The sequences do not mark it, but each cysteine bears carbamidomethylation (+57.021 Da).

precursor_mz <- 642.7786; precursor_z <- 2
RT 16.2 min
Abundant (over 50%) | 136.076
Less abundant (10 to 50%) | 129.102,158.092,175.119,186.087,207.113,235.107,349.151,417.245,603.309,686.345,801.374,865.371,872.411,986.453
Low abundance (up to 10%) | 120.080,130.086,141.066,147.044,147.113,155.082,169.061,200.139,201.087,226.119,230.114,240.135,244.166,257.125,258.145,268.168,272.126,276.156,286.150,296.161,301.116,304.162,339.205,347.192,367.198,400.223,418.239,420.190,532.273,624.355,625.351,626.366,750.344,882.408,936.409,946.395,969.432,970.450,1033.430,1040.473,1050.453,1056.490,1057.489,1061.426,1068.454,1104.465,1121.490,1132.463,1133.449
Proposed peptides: {"YANADM[+15.9949]ADLER": "confident"}
Mods: oxidation on M6
Explained intensity: 76%
Stretches of unproven order: none
Peak identities: 175.119 y1; 304.162 y2; 417.245 y3; 532.273 y4; 603.309 y5; 750.344 y6; 865.371 y7; 936.409 y8; 1050.453 y9; 1121.490 y10; 235.107 b2; 349.151 b3; 420.190 b4; 158.092 y1-NH3; 286.150 y2-H2O; 400.223 y3-NH3; 686.345 y6-CH4SO; 801.374 y7-CH4SO; 872.411 y8-CH4SO; 986.453 y9-CH4SO; 1033.430 y9-NH3; 1057.489 y10-CH4SO; 1104.465 y10-NH3; 207.113 a2; 186.087 internal AN; 257.125 internal ANA; 301.116 internal NAD; 136.076 immonium Y

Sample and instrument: Peptides were produced with trypsin as the protease. For these measurements the instrument was Q Exactive HF and fragmentation was done by HCD.